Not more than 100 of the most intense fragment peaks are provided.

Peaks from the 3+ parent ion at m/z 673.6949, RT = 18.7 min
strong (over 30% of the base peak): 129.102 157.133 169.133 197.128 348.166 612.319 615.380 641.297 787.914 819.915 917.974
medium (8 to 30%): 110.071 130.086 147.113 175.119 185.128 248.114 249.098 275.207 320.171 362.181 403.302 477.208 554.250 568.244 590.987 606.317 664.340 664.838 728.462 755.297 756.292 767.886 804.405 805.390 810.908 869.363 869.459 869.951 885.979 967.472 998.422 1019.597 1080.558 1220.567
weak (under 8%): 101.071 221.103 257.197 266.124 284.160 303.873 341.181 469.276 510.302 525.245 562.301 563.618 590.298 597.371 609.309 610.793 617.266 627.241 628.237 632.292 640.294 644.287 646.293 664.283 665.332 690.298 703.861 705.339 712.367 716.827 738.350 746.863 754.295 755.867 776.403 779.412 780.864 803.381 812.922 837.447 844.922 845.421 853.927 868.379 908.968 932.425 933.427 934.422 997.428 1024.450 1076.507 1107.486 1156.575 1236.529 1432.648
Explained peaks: 147.11 (y1 +K), 275.21 (y2 +K), 403.30 (y3 +K), 615.38 (y5 +PN[Deamidated]), 728.46 (y6 +L), 1019.60 (y9 +GPH), 510.30 (y9 2+), 712.37 (y12 2+ +QM[Oxidation]E), 776.40 (y13 2+ +Q), 819.92 (y14 2+ +S), 917.97 (y16 2+ +PV), 612.32 (y16 3+), 185.13 (b2 +AI), 129.10 (y1-H2O), 130.09 (y1-NH3), 257.20 (y2-H2O), 703.86 (y12-NH3 2+), 767.89 (y13-NH3 2+), 787.91 (y14-CH4SO 2+), 810.91 (y14-H2O 2+), 885.98 (y16-CH4SO 2+), 908.97 (y16-H2O 2+), 157.13 (a2), 284.16 (int PVS), 341.18 (int PN[Deamidated]K), 469.28 (int PN[Deamidated]KK), 101.07 (imm Q), 110.07 (imm H)
Sequences that fit:
1) AIPVSQQM[Oxidation]EGPHLPN[Deamidated]KKK (high, 98%)
Molecular formula: C88H147N25O27S; Explained intensity: 45%; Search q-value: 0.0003; Observed mass: 2018.063 Da; Order not fixed by the main ion series: A1-I2, P3-V4, Q7-E9, G10-H12, P14-N15

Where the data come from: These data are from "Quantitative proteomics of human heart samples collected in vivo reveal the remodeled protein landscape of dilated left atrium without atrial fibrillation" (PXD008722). The sample was taken from Homo sapiens. The sample: material: right atrium biopsy; clinical group: mitral valve regurgitation; fraction: 3. Digest: trypsin. These are HCD spectra acquired on Q Exactive.